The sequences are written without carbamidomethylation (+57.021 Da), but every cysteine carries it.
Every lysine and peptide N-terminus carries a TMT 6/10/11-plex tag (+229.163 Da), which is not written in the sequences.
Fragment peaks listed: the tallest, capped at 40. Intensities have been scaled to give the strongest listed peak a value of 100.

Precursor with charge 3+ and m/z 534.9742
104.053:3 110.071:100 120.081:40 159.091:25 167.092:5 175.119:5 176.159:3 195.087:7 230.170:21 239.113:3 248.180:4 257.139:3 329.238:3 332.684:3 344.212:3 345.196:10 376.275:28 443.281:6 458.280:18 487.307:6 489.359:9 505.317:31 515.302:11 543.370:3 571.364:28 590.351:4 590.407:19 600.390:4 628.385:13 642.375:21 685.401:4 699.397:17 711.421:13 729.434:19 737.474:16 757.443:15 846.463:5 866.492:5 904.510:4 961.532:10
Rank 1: VELWFGHEK
Conf.: 99%
Modified residues: only the fixed ones; Explained intensity: 71%; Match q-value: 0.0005; Species: Nematostella vectensis; Order not shown by the fragments: none
Fragment assignments:
104.053 3 none
110.071 100 imm. H
120.081 40 imm. F
159.091 25 imm. W
167.092 5 internal GH-CO
175.119 5 none
176.159 3 none
195.087 7 internal GH
230.170 21 tag ion
239.113 3 none
248.180 4 none
257.139 3 none
329.238 3 b1
332.684 3 none
344.212 3 none
345.196 10 none
376.275 28 y1
443.281 6 none
458.280 18 b2
487.307 6 y2-H2O
489.359 9 none
505.317 31 y2
515.302 11 none
543.370 3 a3
571.364 28 b3
590.351 4 none
590.407 19 none
600.390 4 none
628.385 13 none
642.375 21 y3
685.401 4 none
699.397 17 y4
711.421 13 none
729.434 19 none
737.474 16 none
757.443 15 b4
846.463 5 y5
866.492 5 none
904.510 4 b5
961.532 10 b6

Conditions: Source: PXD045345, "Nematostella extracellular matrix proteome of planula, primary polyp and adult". Derived from Nematostella vectensis. Sample conditions: material: decellularized mesoglea (extracellular matrix). Proteins were proteolysed with trypsin. Acquisition was done on Q Exactive.